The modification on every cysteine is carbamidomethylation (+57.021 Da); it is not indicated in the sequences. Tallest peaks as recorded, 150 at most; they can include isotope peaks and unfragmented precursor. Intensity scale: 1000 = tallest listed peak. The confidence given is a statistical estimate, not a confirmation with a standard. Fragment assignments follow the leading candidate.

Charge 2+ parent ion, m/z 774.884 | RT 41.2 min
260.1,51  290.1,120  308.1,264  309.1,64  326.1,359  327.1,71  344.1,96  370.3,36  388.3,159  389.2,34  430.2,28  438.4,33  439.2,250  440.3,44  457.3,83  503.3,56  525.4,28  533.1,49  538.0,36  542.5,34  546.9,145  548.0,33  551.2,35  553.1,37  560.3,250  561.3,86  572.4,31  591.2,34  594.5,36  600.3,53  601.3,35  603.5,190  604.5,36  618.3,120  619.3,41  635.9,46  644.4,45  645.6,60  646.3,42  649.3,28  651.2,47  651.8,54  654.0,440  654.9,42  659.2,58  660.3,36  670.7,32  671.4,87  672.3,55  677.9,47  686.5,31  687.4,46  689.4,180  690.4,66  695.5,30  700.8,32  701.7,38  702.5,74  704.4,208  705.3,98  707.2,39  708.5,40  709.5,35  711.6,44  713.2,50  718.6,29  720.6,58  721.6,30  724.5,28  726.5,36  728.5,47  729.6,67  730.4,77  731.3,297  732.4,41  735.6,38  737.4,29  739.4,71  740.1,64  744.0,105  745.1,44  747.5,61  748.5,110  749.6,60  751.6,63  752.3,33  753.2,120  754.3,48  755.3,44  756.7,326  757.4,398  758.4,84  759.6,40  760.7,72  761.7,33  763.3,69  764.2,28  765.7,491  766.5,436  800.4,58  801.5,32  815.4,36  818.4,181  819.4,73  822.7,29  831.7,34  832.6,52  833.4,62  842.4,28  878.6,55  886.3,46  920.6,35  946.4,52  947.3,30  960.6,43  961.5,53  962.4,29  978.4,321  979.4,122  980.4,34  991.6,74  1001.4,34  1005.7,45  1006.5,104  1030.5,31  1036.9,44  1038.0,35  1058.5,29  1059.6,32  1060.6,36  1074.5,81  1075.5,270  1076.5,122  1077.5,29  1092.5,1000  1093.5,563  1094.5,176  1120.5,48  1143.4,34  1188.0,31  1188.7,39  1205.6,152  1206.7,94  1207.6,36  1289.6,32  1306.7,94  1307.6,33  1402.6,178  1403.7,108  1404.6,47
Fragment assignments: 388.3 (y3+), 503.3 (y4+), 560.3 (y5+), 689.4 (y6+), 818.4 (y7+), 978.4 (y8+), 1092.5 (y9+), 546.9 (y9++), 1205.6 (y10+), 603.5 (y10++), 1306.7 (y11+), 654.0 (y11++), 704.4 (y12++), 344.1 (b3+), 457.3 (b4+), 731.3 (b6+), 1402.6 (b12+), 370.3 (y3-H2O+), 671.4 (y6-H2O+), 800.4 (y7-H2O+), 1074.5 (y9-H2O+), 1075.5 (y9-NH3+), 326.1 (b3-H2O+), 439.2 (b4-H2O+), 842.4 (b7-H2O+), 1143.4 (b10-H2O+), 765.7 (parent-H2O++), 389.2 (y3+ isotope), 440.3 (b4-H2O+ isotope), 561.3 (y5+ isotope), 690.4 (y6+ isotope), 732.4 (b6+ isotope), 801.5 (y7-H2O+ isotope), 819.4 (y7+ isotope), 979.4 (y8+ isotope), 1076.5 (y9-NH3+ isotope), 1093.5 (y9+ isotope), 1206.7 (y10+ isotope), 1307.6 (y11+ isotope), 1403.7 (b12+ isotope)
Candidates:
- [Formyl]-LTTINCEEGDKLK - good
Mods: formylation on the N-terminus
Theoretical neutral mass: 1547.7501 Da
Cleavages seen: 11 of 12
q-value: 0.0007
Organism: Homo sapiens
Measured neutral mass: 1547.753 Da
Stretches of unproven order: K11-L12

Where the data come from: Derived from Homo sapiens. Proteins were cut into peptides with trypsin. Spectra were acquired by CID fragmentation; the instrument was LTQ Orbitrap Elite. Fragment tolerance: 0.5 m/z.